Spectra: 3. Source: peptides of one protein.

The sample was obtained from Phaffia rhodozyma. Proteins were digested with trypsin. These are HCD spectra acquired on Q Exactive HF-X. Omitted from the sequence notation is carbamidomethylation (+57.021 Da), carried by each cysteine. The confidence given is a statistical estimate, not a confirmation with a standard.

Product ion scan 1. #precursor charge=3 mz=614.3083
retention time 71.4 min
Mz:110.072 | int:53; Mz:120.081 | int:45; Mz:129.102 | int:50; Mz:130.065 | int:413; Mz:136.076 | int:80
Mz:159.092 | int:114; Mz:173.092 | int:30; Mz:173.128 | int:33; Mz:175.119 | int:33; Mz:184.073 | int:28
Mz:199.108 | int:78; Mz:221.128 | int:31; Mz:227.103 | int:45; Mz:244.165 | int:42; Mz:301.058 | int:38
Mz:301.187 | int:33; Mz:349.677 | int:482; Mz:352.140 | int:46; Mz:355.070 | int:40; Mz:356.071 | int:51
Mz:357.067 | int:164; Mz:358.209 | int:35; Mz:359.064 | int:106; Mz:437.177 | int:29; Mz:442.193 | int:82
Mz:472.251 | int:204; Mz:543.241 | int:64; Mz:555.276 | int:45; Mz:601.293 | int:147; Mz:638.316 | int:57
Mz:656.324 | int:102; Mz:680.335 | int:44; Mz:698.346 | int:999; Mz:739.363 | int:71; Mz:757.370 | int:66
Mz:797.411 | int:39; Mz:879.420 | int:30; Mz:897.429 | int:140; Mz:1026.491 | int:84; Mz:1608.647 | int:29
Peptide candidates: {"TPTQDITWTVPEGGGGPK": "almost certain"}
Marked peaks:
y2	244.165
y3	301.187
y4	358.209
y6	472.251
y7	601.293
y8	698.346
y8^2+	349.677
y9	797.411
b2	199.108
b5	543.241
b6	656.324
b7	757.370
y1-H2O	129.102
y8-H2O	680.335
b6-H2O	638.316
b7-H2O	739.363
b9-H2O	1026.491
internal PE	227.103
internal PTQD	442.193
internal PTQDI	555.276
imm(W)	159.092

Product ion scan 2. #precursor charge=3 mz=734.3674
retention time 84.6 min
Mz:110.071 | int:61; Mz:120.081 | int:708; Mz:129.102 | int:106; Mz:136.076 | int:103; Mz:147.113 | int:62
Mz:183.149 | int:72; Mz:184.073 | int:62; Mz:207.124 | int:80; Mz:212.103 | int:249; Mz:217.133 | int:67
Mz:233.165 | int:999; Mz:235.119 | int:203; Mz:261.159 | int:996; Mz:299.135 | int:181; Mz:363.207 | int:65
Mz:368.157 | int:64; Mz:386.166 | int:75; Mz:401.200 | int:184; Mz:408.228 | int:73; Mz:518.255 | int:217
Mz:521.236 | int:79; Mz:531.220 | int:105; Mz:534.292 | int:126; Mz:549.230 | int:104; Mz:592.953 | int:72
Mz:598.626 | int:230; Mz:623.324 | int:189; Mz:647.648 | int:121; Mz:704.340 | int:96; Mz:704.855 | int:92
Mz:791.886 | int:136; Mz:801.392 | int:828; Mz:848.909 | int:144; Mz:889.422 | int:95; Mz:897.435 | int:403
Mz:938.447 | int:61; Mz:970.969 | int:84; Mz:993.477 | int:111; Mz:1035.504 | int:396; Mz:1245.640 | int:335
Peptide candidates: {"FLFPNSSYPIPHPPQMSNK": "almost certain"}
Marked peaks:
y1	147.113
y6	704.340
y7	801.392
y7^2+	401.200
y8	938.447
y9	1035.504
y9^2+	518.255
y11	1245.640
y11^2+	623.324
y12^2+	704.855
y14^2+	791.886
y15^2+	848.909
y16^2+	897.435
y16^3+	598.626
y17^3+	647.648
b2	261.159
b3	408.228
b17^2+	970.969
y1-H2O	129.102
a2	233.165
internal PH-CO	207.124
internal PN	212.103
internal PH	235.119
internal PNS	299.135
internal PNSS	386.166
internal PNSSY	549.230
imm(H)	110.071
imm(F)	120.081
imm(Y)	136.076

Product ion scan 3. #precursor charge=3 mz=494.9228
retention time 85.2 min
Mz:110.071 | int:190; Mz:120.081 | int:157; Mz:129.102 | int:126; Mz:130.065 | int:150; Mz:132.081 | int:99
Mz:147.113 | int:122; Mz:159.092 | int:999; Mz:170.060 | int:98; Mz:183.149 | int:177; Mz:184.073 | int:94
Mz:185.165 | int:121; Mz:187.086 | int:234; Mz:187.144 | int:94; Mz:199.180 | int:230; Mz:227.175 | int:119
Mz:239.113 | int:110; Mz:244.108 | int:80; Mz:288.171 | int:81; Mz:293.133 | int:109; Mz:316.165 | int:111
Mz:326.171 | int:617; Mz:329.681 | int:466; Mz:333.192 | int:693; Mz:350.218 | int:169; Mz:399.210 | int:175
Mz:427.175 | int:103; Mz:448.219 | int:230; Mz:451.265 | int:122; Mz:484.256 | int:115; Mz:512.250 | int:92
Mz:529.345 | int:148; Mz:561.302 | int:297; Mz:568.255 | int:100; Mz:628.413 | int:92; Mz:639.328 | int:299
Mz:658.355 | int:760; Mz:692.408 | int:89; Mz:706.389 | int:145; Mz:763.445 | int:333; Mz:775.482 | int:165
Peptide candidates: {"VIHTMGWPLDWK": "almost certain"}
Marked peaks:
y1	147.113
y2	333.192
y3	448.219
y4	561.302
y5	658.355
y5^2+	329.681
b3	350.218
b4	451.265
b6	639.328
y1-H2O	129.102
y2-NH3	316.165
a2	185.165
internal HT	239.113
internal GW	244.108
internal PLD	326.171
internal HTMG	427.175
internal WPLD	512.250
imm(H)	110.071
imm(W)	159.092

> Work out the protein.
Electron transfer flavoprotein-ubiquinone oxidoreductase (A0A0F7SNN6).

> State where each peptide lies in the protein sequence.
FLFPNSSYPIPHPPQMSNK (145-163), VIHTMGWPLDWK (286-297), TPTQDITWTVPEGGGGPK (599-616).

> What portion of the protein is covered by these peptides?
In residues: 49 of 620, or 8%.